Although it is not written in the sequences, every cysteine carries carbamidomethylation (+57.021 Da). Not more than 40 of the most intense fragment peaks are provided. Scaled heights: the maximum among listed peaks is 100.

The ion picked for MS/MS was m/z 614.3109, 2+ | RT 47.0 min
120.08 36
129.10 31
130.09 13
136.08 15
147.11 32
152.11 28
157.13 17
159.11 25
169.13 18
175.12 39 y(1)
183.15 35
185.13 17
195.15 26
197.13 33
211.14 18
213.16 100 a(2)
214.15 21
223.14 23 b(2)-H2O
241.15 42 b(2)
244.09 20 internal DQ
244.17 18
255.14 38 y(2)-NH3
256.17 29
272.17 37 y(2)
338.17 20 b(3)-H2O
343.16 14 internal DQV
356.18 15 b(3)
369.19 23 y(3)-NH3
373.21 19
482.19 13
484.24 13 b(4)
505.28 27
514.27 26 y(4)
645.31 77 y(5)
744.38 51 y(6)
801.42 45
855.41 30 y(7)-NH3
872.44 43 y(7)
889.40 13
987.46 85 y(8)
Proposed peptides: {"[Delta:H(2)C(2)]-LTDQVMQNPR": "85%"}
Calculated monoisotopic mass: 1226.6078 Da; Precursor mass error: -0.4 ppm; Explained intensity: 57%; Protein: Nucleosome assembly protein 1-like 4 (NAP1L4, Q99733); Observed mass: 1226.607 Da; Residues whose order the peaks leave open: L1-T2, Q7-N8

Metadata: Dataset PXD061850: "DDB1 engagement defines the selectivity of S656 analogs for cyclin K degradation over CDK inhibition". Taxonomy: Homo sapiens. Experimental condition: strain: OCI-AML5; material: cells. Proteins were subjected to digestion with trypsin. Acquired on Q Exactive HF with HCD.